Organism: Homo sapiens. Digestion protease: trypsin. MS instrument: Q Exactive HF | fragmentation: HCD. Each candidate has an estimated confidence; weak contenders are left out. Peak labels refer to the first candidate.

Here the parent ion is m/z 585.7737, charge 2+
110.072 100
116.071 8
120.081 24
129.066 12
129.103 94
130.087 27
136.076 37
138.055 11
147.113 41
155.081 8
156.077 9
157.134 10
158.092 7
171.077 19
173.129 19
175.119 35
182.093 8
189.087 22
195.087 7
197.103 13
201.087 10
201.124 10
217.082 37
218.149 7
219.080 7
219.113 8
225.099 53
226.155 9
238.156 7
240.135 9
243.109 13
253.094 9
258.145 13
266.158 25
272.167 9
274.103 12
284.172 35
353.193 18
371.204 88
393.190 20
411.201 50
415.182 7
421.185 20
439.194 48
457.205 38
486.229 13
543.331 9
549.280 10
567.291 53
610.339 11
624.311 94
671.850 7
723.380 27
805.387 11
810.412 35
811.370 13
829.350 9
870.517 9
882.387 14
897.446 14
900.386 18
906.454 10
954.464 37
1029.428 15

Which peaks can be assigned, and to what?
175.119: y1
567.291: y5
624.311: y6
723.380: y7
810.412: y8
897.446: y9
954.464: y10
217.082: b2
274.103: b3
158.092: y1-NH3
549.280: y5-H2O
189.087: a2
120.081: imm F

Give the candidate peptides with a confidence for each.
1) TDGSSVGGTFSR 0.99

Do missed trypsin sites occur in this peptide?
The peptide contains none.

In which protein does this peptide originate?
U7 snRNA-associated Sm-like protein LSm11 (LSM11, P83369), residues 304 to 315.